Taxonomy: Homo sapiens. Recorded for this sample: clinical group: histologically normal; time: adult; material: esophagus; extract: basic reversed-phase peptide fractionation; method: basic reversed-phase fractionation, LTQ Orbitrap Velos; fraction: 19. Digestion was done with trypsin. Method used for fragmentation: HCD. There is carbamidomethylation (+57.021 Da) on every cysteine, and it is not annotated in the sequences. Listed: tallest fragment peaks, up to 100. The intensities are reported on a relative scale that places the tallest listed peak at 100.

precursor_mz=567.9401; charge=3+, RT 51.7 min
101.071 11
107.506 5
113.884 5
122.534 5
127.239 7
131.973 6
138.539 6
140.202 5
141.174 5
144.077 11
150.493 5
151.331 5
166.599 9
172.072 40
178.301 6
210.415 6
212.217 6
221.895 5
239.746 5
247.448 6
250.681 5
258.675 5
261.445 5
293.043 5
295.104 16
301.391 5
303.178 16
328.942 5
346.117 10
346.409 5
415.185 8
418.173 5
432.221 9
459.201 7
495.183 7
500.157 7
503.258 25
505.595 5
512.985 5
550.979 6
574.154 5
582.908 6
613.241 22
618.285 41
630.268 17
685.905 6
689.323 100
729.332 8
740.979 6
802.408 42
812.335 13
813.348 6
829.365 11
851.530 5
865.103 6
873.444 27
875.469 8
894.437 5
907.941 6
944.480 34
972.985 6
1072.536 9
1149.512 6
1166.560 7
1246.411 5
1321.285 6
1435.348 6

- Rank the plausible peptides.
  (+43.01)-QCANLQAAIADAEQR
Estimated confidence: firm

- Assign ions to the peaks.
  {"101.071": "imm Q", "144.077": "a1", "172.072": "b1", "303.178": "y2", "346.117": "int CAN", "432.221": "y3", "459.201": "int CANL", "500.157": "b4-NH3", "503.258": "y4", "613.241": "b5-NH3", "618.285": "y5", "630.268": "b5", "689.323": "y6", "802.408": "y7", "812.335": "b7-NH3", "829.365": "b7", "873.444": "y8", "944.480": "y9", "1072.536": "y10"}

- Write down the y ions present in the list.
  y2, y3, y4, y5, y6, y7, y8, y9 and y10.